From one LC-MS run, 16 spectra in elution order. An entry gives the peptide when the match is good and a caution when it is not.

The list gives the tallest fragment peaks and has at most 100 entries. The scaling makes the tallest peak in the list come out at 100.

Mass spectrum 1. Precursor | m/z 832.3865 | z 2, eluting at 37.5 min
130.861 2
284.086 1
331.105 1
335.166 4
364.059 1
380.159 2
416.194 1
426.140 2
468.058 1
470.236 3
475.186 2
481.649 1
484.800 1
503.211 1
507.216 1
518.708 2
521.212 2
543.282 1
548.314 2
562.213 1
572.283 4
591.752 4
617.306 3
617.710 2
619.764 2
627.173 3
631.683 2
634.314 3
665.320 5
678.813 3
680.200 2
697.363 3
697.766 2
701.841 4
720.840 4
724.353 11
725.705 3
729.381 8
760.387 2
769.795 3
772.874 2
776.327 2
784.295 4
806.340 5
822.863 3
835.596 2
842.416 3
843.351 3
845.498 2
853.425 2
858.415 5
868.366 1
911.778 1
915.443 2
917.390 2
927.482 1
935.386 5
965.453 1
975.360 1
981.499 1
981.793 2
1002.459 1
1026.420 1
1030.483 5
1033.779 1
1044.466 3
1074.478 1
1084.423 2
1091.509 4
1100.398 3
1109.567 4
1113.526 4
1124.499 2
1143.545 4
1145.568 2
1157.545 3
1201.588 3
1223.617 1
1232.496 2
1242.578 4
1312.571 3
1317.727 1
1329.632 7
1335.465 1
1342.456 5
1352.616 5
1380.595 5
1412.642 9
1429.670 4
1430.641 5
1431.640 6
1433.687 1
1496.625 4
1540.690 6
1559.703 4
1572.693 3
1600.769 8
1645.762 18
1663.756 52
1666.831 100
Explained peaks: y5 (521.21) | y6 +L (634.31) | y8 +GD (806.34) | y9 +E (935.39) | b7 (729.38) | b8 +E (858.42) | b9 +G (915.44) | b10 +D (1030.48) | b11 +L (1143.55) | b11²⁺ (572.28) | b13 +GE (1329.63) | b13²⁺ (665.32) | b14 +T (1430.64) | y5-H2O (503.21) | y9-H2O (917.39) | y11-NH3 (1074.48) | b10-NH3²⁺ (507.22) | b13-NH3 (1312.57) | b14-H2O (1412.64) | b15-H2O (1540.69) | b14+i (1431.64)
Interpretation: LKSEDGVEGDLGETQS (75%) / other (25%)

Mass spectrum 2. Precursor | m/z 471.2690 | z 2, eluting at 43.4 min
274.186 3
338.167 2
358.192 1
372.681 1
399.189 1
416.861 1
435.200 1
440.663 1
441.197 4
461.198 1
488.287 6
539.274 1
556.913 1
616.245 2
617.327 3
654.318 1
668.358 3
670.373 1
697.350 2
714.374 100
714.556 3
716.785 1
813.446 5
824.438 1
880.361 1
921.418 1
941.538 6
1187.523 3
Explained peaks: y2 +VR (274.19) | y4 +VD (488.29) | y5 +E (617.33) | y6 +P (714.37) | y7 +V (813.45) | b6 (668.36) | y6-NH3 (697.35) | precursor (941.54) | internal PEVD (441.20)
Interpretation: KVPEVDVR (99%)

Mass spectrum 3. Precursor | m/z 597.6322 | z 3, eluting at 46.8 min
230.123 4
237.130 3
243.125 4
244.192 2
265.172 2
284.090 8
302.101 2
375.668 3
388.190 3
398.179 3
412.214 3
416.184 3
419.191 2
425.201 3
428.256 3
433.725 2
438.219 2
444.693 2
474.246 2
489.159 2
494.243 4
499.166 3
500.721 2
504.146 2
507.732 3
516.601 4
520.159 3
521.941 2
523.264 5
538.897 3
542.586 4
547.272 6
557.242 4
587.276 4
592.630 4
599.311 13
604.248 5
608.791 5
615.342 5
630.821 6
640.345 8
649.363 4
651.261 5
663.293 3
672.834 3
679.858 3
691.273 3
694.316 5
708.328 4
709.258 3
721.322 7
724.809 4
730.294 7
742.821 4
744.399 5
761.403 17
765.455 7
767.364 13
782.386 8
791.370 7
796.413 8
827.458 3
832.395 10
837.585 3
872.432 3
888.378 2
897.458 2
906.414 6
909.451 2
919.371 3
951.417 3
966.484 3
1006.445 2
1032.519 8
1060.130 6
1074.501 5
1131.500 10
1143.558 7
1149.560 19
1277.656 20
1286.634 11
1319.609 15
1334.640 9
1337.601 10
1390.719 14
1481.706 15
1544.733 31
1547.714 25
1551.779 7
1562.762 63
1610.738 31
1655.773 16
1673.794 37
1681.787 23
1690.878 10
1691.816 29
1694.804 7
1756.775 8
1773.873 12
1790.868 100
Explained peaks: y6 (767.36) | y7²⁺ +V (433.73) | y10 +GPE (1149.56) | y11 +K (1277.66) | y12 +L (1390.72) | y14 +GD (1562.76) | y15 +E (1691.82) | b8 (796.41) | b14 (1547.71) | y6-NH3²⁺ (375.67) | y7-NH3²⁺ (425.20) | y9-H2O (1074.50) | y11-NH3²⁺ (630.82) | y15-H2O (1673.79) | b13-NH3²⁺ (708.33)
Interpretation: VEGDLKGPEVDIRDPK, carrying an aluminium ion in place of three protons (+23.958 Da) at an undetermined site (90%)

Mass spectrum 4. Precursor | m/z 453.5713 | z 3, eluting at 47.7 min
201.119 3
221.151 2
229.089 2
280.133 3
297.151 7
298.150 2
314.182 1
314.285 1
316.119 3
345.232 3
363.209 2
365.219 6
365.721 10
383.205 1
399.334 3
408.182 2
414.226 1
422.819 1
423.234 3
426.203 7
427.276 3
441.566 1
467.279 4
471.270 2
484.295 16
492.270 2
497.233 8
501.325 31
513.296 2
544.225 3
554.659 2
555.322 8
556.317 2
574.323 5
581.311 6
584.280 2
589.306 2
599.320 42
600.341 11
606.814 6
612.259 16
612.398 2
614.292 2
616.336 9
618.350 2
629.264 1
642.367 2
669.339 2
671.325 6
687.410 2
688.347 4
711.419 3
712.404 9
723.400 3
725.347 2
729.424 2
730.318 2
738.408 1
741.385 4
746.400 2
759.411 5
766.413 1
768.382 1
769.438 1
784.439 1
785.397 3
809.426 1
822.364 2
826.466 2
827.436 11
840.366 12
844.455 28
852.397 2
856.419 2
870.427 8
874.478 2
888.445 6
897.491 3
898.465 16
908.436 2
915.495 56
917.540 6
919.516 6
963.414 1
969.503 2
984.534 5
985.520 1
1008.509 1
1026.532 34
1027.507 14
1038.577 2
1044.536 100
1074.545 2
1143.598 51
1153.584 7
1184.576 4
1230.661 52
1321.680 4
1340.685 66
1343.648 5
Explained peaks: y4 (501.33) | y5 +N(+0.98) (616.34) | y6 +I (729.42) | y6²⁺ (365.22) | y7 +D (844.46) | y8 +A (915.50) | y9 +E (1044.54) | y10 +V (1143.60) | y11 +S (1230.66) | b11 (1184.58) | y3-NH3 (427.28) | y4-NH3 (484.30) | y5-NH3 (599.32) | y6-NH3 (712.40) | y7-H2O (826.47) | y7-NH3 (827.44) | y7-NH3²⁺ (414.23) | y8-H2O (897.49) | y8-NH3 (898.47) | y9-H2O (1026.53) | y9-NH3 (1027.51) | y11-H2O²⁺ (606.81) | b3-H2O (297.15) | b4-H2O (426.20) | b5-H2O (497.23) | b6-H2O (612.26) | b7-H2O (725.35) | b8-H2O (840.37) | b11-NH3²⁺ (584.28)
Interpretation: QSVEADIN(+0.98)GLRR (90%)

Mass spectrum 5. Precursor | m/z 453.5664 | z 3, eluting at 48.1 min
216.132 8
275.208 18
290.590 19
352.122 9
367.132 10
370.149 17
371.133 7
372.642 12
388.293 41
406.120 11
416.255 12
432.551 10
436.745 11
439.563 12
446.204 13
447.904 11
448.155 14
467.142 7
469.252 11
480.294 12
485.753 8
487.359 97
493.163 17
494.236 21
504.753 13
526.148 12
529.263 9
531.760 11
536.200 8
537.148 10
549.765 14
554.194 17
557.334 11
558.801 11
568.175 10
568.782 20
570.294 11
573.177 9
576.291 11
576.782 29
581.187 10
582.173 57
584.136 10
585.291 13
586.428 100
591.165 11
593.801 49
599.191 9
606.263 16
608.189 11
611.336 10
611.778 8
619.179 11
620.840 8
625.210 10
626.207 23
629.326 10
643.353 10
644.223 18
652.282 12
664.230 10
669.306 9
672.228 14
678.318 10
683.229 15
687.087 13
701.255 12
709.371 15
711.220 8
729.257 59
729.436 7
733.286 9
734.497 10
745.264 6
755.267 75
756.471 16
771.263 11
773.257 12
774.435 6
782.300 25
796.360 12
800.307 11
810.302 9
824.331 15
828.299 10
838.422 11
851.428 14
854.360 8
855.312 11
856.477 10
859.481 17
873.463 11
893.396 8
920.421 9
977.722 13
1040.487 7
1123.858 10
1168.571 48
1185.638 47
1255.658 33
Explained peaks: y2 +KK (275.21) | y3 +L (388.29) | y4 +V (487.36) | y5 +V (586.43) | y7²⁺ +D(+23.96)F (436.75) | y10²⁺ +AEN (593.80) | y11²⁺ +A (629.33) | b6 (626.21) | b7 +F (773.26) | y10-NH3²⁺ (585.29) | b6-H2O (608.19) | b7-H2O (755.27) | b8-NH3 (855.31) | a3 (216.13)
Interpretation: TAAENDFVVLKK with an aluminium ion in place of three protons (+23.958 Da) (unlocalised) (90%)

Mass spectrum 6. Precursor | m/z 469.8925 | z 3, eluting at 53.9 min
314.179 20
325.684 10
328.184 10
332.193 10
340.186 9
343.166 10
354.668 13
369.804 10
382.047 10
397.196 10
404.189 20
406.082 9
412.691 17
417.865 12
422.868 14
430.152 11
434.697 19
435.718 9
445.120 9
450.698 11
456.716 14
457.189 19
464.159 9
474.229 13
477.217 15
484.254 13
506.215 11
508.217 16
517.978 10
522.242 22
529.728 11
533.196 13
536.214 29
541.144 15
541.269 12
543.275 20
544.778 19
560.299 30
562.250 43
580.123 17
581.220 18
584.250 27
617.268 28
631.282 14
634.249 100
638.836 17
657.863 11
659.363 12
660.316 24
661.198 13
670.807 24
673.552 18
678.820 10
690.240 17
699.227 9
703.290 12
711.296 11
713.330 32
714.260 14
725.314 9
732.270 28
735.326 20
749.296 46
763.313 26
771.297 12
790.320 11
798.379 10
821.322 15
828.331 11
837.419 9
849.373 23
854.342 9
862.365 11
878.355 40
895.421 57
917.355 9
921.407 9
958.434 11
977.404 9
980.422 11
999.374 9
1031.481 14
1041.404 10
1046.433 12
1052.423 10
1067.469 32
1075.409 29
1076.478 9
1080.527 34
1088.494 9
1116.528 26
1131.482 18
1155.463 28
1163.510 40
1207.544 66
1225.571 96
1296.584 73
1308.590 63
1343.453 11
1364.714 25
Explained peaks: y3 +QGK (332.19) | y5 +EV (560.30) | y6 +V (659.36) | y12 (1308.59) | b3 +VDI (328.18) | b7 (749.30) | b9 +VE (977.40) | b10 +V (1076.48) | y3-H2O (314.18) | y5-NH3 (543.28) | b7-NH3 (732.27)
Interpretation: VDINAPDVEVQGK + an aluminium ion in place of three protons (+23.958 Da) (site open) (40%) / other (60%)

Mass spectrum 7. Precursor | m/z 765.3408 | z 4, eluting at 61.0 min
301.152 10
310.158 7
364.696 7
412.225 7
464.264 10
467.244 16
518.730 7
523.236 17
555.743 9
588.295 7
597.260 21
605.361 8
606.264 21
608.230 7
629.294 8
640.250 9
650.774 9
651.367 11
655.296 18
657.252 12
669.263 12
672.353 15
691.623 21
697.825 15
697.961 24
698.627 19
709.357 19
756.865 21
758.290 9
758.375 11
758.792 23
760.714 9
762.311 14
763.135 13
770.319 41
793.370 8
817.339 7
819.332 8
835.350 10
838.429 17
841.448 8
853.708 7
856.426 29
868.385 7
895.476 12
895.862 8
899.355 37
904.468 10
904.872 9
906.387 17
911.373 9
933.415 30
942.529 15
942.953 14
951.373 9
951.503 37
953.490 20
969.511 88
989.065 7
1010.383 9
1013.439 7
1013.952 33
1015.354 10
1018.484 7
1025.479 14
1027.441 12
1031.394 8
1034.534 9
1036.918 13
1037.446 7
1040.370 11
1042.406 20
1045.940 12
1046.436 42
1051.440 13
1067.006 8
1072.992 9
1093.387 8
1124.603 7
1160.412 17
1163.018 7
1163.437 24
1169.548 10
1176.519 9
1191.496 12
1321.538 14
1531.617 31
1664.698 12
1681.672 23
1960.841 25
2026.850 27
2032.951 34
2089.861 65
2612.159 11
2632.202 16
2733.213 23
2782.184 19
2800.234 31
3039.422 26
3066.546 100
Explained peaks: y5 (669.26) | y6 +T (770.32) | y7 +E (899.36) | y10 +M(+15.99)FQ (1321.54) | y17 (2089.86) | y24³⁺ (933.42) | b8 (856.43) | b9 +I (969.51) | b17²⁺ (942.95) | y8-NH3 (1010.38) | y14-NH3²⁺ (895.86) | y17-NH3²⁺ (1036.92) | b8-H2O (838.43) | b9-H2O (951.50) | b23-H2O (2632.20)
Interpretation: FLSNGHVTIPGQQDKDM(+15.99)FQETMEAM(+31.99)R (15%) / FLSNGHVTIP(+15.99)GQQDKDMFQETM(+31.99)EAMR (10%) / FLSNGHVTIPGQQDKDM(+15.99)FQETM(+31.99)EAMR (10%) / other (65%)

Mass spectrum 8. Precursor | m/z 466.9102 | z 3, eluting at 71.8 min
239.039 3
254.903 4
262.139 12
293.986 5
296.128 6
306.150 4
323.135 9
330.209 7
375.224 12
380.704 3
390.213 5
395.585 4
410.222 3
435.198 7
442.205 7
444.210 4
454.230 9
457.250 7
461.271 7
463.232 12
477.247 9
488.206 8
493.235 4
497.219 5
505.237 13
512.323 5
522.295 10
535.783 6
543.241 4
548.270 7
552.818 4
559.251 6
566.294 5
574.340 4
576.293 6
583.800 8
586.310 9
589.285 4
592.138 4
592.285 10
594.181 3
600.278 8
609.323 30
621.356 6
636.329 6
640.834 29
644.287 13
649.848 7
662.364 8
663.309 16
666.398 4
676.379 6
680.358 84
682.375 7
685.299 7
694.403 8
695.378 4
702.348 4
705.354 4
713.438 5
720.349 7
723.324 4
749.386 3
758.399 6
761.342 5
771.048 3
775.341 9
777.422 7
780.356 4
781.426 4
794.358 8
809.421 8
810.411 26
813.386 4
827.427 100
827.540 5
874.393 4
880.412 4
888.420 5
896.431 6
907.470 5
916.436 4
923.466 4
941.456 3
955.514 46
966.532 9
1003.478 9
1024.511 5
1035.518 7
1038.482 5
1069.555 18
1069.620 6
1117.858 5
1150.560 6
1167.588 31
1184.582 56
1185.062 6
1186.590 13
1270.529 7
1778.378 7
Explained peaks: y2 +DK (262.14) | y3 +I (375.22) | y4 +F (522.30) | y5 +S (609.32) | y6 +A (680.36) | y7 +F (827.43) | y8 +K (955.51) | y9²⁺ +N(+0.98) (535.78) | y10 +N (1184.58) | b4 (444.21) | b9 (1024.51) | y7-H2O (809.42) | y7-NH3 (810.41) | y10-NH3 (1167.59) | y10-H2O²⁺ (583.80) | y11-NH3²⁺ (640.83) | b6-NH3 (702.35) | internal NN(+0.98)KF (505.24)
Interpretation: TLNN(+0.98)KFASFIDK (55%) / TLN(+0.98)NKFASFIDK (40%)

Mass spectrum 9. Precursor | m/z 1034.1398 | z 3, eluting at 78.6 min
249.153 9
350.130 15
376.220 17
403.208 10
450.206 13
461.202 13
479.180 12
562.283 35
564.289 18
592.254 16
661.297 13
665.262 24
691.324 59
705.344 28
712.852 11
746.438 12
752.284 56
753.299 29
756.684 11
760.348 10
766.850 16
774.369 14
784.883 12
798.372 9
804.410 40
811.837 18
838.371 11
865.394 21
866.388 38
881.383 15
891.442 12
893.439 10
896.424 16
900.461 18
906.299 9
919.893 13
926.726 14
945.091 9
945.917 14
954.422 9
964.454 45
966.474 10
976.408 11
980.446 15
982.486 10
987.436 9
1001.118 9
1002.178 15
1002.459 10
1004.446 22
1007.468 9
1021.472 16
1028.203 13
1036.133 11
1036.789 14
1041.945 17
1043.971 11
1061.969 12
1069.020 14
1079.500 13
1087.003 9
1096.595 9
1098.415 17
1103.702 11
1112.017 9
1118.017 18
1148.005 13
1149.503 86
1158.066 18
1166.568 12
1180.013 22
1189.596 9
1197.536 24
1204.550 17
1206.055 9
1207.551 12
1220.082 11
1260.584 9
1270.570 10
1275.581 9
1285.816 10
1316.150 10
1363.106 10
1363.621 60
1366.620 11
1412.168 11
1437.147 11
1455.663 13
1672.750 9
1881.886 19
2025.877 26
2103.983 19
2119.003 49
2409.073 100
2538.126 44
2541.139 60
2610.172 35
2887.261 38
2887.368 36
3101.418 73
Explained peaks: y3 +NNR (403.21) | y7 (881.38) | y8 +V (980.45) | y9 +V (1079.50) | y10 +S (1166.57) | y23 (2610.17) | y24²⁺ +D (1363.11) | y26³⁺ +LY (1001.12) | b3 +VLY (376.22) | b5 +DA (562.28) | b6 +E (691.32) | b7 +L (804.41) | b8 +S (891.44) | b13²⁺ (766.85) | b9-NH3 (1002.46) | b10-NH3 (1149.50) | b19-NH3 (2103.98) | b21-H2O²⁺ (1158.07) | internal LSM(+31.99)D (479.18)
Interpretation: VLYDAELSQM(+15.99)QTHVSDTSVVLSM(+31.99)DNNR (35%) / other (65%)

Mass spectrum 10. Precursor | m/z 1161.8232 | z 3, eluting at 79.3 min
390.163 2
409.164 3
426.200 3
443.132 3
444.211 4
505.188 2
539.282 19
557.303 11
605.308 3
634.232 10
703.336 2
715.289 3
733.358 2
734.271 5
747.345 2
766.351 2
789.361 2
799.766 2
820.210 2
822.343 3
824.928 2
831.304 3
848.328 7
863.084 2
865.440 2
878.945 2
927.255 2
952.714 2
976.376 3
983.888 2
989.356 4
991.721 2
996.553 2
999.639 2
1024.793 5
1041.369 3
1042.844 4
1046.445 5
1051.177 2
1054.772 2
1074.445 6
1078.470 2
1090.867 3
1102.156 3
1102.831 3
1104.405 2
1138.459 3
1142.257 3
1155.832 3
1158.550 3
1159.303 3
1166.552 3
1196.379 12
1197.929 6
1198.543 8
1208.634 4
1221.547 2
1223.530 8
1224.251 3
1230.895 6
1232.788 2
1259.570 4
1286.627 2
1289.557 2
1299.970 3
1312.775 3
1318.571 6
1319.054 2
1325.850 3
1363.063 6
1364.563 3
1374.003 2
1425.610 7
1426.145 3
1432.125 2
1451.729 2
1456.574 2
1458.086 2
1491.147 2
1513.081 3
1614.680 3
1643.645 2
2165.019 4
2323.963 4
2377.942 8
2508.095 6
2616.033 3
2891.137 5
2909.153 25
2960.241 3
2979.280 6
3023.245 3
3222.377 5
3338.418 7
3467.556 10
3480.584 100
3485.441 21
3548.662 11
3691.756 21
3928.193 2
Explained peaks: y3 +ENQ (390.16) | y4 +D (505.19) | y5 +E (634.23) | y7 +DV (848.33) | y8 +Q (976.38) | y11 +EAL (1289.56) | y13²⁺ +NK (766.35) | b4 (444.21) | b5 +L (557.30) | b9 (1078.47) | b20 (2323.96) | b22 +AL (2508.10) | b23²⁺ +Q (1318.57) | b25²⁺ +DV (1425.61) | b26 +E (2979.28) | y6-H2O (715.29) | y7-NH3 (831.30) | y25-H2O (2909.15) | y26-NH3 (3023.25) | b4-H2O (426.20) | b5-H2O (539.28) | b21-NH3 (2377.94) | precursor-H2O³⁺ (1155.83)
Interpretation: DNLTLW(+31.99)TSDMQGDGEEQNKEALQDVEDENQ (35%) / other (65%)

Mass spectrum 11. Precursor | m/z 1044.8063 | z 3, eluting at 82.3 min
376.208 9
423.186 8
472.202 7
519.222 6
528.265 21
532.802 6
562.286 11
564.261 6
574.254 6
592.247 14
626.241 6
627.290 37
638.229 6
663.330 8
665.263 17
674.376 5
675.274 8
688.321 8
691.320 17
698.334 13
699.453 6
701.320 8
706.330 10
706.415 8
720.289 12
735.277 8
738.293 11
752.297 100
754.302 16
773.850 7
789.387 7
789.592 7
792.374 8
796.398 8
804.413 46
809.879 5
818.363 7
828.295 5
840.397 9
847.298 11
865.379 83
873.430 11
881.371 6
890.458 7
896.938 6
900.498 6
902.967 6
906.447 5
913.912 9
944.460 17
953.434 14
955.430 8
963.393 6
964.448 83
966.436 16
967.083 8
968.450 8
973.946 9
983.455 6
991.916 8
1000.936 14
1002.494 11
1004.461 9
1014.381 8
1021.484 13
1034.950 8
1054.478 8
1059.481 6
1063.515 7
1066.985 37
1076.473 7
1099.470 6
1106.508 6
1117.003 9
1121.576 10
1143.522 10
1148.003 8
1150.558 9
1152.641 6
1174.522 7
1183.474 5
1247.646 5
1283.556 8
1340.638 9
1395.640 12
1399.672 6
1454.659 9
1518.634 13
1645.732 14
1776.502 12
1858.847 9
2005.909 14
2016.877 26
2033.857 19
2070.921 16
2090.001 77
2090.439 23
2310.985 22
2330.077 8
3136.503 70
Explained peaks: no assignments
Interpretation: no peptide assigned

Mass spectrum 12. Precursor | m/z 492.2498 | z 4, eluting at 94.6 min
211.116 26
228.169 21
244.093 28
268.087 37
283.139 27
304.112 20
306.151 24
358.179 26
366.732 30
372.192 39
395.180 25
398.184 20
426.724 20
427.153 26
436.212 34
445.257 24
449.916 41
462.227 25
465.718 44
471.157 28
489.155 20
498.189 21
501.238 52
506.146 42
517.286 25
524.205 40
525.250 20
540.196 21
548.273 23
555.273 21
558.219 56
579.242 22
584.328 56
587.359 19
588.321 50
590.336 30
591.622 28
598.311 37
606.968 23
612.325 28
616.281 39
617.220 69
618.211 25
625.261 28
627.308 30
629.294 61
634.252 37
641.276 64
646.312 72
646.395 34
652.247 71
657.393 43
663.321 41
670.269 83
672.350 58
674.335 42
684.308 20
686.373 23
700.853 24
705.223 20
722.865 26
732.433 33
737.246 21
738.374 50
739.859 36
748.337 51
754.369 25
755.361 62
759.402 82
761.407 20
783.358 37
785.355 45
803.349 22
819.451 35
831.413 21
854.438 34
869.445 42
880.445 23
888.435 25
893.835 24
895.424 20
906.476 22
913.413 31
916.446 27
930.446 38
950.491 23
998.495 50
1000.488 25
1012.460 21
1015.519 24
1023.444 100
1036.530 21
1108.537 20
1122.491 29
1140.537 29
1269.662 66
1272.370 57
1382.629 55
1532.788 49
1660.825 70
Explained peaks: no assignments
Interpretation: unassigned

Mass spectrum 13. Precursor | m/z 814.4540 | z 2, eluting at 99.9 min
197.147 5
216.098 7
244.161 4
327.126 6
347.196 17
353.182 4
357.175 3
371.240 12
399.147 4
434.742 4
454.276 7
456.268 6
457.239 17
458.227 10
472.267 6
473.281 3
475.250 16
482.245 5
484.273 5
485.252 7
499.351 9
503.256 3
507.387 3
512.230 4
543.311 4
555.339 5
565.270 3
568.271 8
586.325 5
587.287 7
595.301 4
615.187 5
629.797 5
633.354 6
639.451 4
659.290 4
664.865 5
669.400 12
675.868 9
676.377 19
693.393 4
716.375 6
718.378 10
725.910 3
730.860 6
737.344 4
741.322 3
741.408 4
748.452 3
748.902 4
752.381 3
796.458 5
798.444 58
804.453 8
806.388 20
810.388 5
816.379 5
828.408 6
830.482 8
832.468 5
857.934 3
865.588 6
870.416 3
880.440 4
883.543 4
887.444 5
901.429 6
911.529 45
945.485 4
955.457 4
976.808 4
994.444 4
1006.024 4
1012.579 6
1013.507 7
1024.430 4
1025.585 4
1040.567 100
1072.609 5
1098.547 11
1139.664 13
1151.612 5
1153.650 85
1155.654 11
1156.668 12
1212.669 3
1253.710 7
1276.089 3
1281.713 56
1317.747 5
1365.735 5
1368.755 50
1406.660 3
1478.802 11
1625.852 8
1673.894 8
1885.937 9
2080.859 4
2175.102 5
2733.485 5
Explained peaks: y3 +SQL (347.20) | y4 +Q (475.25) | y9 (1072.61) | b3 +RTL (371.24) | b6 +QGL (669.40) | b7 +E (798.44) | b8 +I (911.53) | b8²⁺ (456.27) | b9 +E (1040.57) | b10 +L (1153.65) | b11 +Q (1281.71) | b12 +S (1368.76) | b13²⁺ +Q (748.90) | y4-H2O (457.24) | y4-NH3 (458.23) | b12-H2O²⁺ (675.87) | b12-NH3²⁺ (676.38) | b13-H2O (1478.80) | a9 (1012.58) | a11 (1253.71) | internal QS (216.10) | internal IELQ (484.27)
Interpretation: RTLQGLEIELQSQL (50%) / RTIQGLEIELQSQL (50%)

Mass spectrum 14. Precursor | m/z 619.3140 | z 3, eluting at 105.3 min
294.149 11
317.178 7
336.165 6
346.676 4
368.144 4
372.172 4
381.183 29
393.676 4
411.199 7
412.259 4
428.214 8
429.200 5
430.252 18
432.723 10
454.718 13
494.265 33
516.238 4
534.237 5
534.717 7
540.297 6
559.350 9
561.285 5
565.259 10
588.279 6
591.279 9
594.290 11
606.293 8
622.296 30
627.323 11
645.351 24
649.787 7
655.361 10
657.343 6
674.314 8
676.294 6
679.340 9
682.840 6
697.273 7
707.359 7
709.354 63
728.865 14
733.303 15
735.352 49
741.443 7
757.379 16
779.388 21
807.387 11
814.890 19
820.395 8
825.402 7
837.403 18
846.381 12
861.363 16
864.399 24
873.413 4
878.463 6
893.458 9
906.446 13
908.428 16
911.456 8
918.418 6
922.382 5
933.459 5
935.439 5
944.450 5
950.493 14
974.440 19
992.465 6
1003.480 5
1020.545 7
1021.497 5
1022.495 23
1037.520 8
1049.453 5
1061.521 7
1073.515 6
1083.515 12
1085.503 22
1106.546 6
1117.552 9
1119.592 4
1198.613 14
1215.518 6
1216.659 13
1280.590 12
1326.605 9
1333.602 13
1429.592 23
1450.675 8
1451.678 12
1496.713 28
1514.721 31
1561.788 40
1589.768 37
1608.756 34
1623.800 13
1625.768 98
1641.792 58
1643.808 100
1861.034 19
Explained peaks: y2 +M(+15.99)K (294.15) | y3 +S (381.18) | y4 +L (494.27) | y6 +SQ (709.35) | y7 +Q (837.40) | y8 +L (950.49) | y12²⁺ (728.87) | y13²⁺ +G (757.38) | y14 +Q (1641.79) | b8 (906.45) | y3-CH4SO (317.18) | y6-CH4SO (645.35) | y7-NH3 (820.40) | y8-NH3 (933.46) | y9-CH4SO (1037.52) | y9-H2O (1083.52) | y11-NH3 (1326.61) | y13-NH3 (1496.71) | y14-H2O (1623.80) | internal QGLE (428.21)
Interpretation: TLQGLEIELQSQLSM(+15.99)K with a sodium ion in place of a proton (+21.982 Da); the site is not settled (45%) / TIQGLEIELQSQLSM(+15.99)K plus a sodium ion in place of a proton (+21.982 Da), site not determined (45%)

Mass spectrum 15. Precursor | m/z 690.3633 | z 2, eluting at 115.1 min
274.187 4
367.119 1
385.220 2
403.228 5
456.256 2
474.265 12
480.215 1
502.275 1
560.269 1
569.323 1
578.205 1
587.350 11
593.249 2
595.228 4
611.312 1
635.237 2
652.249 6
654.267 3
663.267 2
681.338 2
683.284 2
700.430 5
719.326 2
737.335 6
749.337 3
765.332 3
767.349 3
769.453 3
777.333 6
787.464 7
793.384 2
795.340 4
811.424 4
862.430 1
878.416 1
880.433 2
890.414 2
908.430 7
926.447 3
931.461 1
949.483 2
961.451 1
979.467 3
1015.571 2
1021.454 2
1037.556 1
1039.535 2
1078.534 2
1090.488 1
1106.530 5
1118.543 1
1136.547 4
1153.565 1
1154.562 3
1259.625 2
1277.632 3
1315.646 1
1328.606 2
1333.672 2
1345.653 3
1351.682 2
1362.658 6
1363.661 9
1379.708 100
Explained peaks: y2 +VR (274.19) | y3 +E (403.23) | y4 +A (474.27) | y5 +I (587.35) | y6 +I (700.43) | y7 +S (787.46) | y9 +LD(+21.98) (1037.56) | b5 (593.25) | b10 (1106.53) | y3-H2O (385.22) | y4-H2O (456.26) | y7-H2O (769.45) | a10 (1078.53) | precursor (1379.71)
Interpretation: NLDLDSIIAEVR and a sodium ion in place of a proton (+21.982 Da), position not fixed by the fragments (90%)

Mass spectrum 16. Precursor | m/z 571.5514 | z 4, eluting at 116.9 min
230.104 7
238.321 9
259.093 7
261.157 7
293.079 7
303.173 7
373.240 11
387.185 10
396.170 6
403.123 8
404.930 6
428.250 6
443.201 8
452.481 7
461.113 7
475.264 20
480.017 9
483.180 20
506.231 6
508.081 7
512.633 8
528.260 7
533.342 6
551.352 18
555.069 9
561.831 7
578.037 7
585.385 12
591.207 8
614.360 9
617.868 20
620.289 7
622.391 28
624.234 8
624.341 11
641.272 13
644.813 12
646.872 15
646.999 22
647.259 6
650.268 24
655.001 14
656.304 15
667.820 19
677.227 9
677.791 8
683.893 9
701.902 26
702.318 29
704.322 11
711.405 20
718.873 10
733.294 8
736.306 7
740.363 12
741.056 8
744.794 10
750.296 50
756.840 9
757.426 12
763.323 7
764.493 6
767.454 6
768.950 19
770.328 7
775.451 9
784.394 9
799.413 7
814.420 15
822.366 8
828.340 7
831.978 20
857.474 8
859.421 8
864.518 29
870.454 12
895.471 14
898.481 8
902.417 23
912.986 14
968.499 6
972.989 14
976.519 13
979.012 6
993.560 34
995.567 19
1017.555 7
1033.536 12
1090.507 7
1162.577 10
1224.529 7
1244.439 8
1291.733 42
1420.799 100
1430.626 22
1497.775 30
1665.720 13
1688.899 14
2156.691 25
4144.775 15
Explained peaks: y4 (551.35) | y5 +A (622.39) | y7 +EL (864.52) | y8 +E (993.56) | y10²⁺ +LK (617.87) | y12 +EG (1420.80) | y13²⁺ +I (767.45) | y15²⁺ +M(+31.99)Q (912.99) | b6 (750.30) | y4-H2O (533.34) | y12-H2O²⁺ (701.90) | y16-H2O²⁺ (968.50) | internal KEE (387.19) | internal EGLK (428.25)
Interpretation: TDLEM(+31.99)QIEGLKEELAYLKK (40%) / other (60%)

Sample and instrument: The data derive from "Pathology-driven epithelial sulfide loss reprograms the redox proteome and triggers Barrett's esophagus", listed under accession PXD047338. The sample under study is from Homo sapiens. The study examines protein persulfidation and total proteome changes in esophageal epithelium across healthy squamous, reflux-exposed (GERD) and metaplastic (Barrett's esophagus) tissue from patients. Experimental models altering hydrogen sulfide levels are also used. Conditions of this sample: material: esophageal biopsy. The sample was digested using trypsin. Which instrument? timsTOF Pro 2.